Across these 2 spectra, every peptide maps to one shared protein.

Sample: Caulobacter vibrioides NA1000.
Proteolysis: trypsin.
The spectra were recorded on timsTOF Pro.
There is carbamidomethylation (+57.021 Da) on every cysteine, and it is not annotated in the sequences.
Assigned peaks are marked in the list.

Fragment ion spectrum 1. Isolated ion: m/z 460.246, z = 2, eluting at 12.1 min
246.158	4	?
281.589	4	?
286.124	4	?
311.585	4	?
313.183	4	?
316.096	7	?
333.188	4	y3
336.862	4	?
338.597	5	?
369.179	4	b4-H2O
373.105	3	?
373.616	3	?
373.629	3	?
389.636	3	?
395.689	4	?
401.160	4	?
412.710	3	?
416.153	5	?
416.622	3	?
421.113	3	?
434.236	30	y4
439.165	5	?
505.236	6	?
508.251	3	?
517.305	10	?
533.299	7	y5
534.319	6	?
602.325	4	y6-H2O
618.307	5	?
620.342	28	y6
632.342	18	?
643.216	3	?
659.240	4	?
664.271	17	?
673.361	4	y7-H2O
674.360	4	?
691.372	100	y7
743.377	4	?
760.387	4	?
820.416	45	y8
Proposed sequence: VEASVTASR
Match confidence: 99%

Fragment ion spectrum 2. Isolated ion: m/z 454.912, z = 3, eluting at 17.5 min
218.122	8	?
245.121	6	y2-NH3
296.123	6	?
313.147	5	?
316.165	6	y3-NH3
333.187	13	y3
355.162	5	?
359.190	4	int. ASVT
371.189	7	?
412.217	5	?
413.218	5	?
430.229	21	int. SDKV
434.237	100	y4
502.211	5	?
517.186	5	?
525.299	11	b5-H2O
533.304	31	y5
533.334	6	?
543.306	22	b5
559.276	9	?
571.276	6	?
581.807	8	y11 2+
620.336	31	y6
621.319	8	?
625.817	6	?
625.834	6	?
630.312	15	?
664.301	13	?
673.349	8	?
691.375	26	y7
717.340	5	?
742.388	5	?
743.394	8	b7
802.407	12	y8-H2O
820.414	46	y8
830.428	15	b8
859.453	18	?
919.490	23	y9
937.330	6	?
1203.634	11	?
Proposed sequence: ISDKVEASVTASR
Match confidence: 99%

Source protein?
Ferrichrome-iron receptor (CCNA_01856, A0A0H3C999).

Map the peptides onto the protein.
ISDKVEASVTASR (336-348), VEASVTASR (340-348).

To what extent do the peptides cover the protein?
Sequence coverage is 2% (13 of 732 residues).